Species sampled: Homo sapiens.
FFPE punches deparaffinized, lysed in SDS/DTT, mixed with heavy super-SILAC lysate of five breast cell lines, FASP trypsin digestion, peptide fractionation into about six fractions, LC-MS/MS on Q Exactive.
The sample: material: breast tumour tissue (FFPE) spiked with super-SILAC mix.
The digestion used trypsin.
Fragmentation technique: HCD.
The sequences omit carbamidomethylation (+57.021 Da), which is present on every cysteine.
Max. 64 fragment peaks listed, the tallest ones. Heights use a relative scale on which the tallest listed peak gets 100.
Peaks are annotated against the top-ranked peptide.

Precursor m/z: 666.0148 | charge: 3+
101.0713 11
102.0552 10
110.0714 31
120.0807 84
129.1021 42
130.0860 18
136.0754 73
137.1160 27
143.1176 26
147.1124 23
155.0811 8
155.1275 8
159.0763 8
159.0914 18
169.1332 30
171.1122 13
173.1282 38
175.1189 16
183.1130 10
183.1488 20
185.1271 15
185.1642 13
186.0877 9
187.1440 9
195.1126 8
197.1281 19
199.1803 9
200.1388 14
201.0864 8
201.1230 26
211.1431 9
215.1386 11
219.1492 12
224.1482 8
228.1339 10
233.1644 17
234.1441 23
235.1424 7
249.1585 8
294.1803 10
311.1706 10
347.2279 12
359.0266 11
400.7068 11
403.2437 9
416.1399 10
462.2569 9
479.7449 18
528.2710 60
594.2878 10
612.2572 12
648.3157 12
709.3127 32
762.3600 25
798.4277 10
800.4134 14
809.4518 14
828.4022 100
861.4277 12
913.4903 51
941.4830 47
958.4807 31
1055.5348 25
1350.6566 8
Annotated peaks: F immonium = 120.08, y1-H2O = 129.10, y1-NH3 = 130.09, Y immonium = 136.08, y1 = 147.11, internal PV-CO = 169.13, internal LS-CO = 173.13, internal LS-H2O = 183.11, internal IP-CO = 183.15, internal NA = 186.09, internal PP = 195.11, internal PV = 197.13, internal LS = 201.12, internal IP = 211.14, a2 = 219.15, y2 = 234.14, internal PPV = 294.18, internal PVN = 311.17, y3 = 347.23, b3 = 403.24, internal NADD = 416.14, y4 = 462.26, y9^2+ = 479.74, y10^2+ = 528.27, internal PPVNAD = 594.29, internal PVNADD = 612.26, y6 = 648.32, y7 = 762.36, b6 = 828.40, y8 = 861.43, a7 = 913.49, b7 = 941.48, y9 = 958.48, y10 = 1055.53
First choice: FVRFDYIPPVNADDLSK, probability 99%
Chemical formula: C93H138N22O27
Species: Homo sapiens
Order not fixed by the main ion series: F1-R3, F4-Y6, A12-D13